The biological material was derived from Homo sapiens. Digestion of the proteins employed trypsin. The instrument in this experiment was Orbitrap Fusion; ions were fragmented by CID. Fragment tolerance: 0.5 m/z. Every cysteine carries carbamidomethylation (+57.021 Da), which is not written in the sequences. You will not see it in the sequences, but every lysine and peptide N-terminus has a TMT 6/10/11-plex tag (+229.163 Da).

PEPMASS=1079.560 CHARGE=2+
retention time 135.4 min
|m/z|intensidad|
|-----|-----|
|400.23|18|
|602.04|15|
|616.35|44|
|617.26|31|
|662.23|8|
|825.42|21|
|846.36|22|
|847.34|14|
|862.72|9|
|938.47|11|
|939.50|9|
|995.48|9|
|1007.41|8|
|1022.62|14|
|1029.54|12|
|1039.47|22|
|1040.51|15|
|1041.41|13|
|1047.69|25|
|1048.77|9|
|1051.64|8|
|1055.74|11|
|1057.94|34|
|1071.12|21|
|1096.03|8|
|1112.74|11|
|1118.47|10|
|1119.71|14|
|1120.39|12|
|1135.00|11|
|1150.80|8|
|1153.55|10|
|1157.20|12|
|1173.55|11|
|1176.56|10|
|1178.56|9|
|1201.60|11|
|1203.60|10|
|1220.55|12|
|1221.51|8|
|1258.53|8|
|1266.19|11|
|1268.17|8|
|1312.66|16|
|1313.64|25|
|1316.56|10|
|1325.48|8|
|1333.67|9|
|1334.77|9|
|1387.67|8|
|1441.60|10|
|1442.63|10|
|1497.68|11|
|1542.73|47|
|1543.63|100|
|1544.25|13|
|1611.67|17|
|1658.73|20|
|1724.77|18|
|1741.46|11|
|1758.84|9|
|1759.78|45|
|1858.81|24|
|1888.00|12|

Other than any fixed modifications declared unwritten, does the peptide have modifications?
No, none.

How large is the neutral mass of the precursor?
Subtract 1.00728 from the m/z and multiply the result by 2: 2157.105 Da.

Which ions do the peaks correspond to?
b2: 400.23
b4: 616.35
y5: 662.23
y6: 825.42
b6: 846.36
b6 isotope: 847.34
y7: 938.47
y8: 1039.47
y8 isotope: 1040.51
b9: 1220.55
b9 isotope: 1221.51
y10: 1312.66
b10: 1333.67
b10 isotope: 1334.77
y11: 1441.60
y11 isotope: 1442.63
y12: 1542.73
y14: 1758.84

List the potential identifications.
AVTDTECLTLYNIYPR (99%)

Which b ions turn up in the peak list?
b2, b4, b6, b9 and b10.

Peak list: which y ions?
y5, y6, y7, y8, y10, y11, y12 and y14.

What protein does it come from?
Laminin subunit alpha-2 (LAMA2, P24043), residues 170 to 185.